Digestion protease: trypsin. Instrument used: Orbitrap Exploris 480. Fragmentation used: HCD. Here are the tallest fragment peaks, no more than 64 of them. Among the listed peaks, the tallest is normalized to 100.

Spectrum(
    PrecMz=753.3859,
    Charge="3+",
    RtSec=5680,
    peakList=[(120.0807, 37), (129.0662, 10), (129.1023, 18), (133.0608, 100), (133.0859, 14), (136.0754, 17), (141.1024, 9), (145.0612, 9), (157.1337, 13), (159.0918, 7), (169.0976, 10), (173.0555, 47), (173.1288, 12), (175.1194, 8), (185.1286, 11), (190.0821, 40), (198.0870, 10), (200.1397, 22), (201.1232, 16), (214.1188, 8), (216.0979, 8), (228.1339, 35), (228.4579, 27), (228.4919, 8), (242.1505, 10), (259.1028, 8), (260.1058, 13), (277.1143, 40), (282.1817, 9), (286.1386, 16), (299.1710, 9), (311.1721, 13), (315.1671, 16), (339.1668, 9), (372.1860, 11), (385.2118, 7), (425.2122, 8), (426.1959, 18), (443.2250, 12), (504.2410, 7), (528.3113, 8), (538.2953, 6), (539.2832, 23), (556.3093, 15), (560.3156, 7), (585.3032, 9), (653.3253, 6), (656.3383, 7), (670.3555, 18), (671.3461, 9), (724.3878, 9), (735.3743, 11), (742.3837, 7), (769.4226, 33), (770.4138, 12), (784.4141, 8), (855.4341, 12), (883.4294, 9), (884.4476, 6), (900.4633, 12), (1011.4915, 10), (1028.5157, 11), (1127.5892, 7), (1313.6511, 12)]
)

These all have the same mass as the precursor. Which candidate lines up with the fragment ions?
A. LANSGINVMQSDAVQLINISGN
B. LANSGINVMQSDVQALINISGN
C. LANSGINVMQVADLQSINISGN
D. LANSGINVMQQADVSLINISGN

(C)
Tally of matched b and y ions: 12 for A, 12 for B, 14 for C and 12 for D.

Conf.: almost certain, 99%
What each peak is:
ion	m/z
y1	133.0608
y2-17	173.0555
y2	190.0821
y3	277.1143
int IN	228.1339
b8	769.4226
b6-17	539.2832
int IN-28	200.1397
b7	670.3555
b5-17	426.1959
int SIN	315.1671
int VAD	286.1386
int SI	201.1232
b6	556.3093
int MQ	260.1058
a2	157.1337
b9	900.4633
int SI-28	173.1288
b5	443.2250
b13	1313.6511
b10	1028.5157
b2	185.1286
y4-18	372.1860
int LQ	242.1505
int QS-18	198.0870
b10-17	1011.4915
int SG	145.0612
b9-17	883.4294
b3	299.1710
y3-18	259.1028
int QS	216.0979
int NV	214.1188
b5-18	425.2122
a6	528.3113
b11	1127.5892
y5	504.2410
b7-17	653.3253
b6-18	538.2953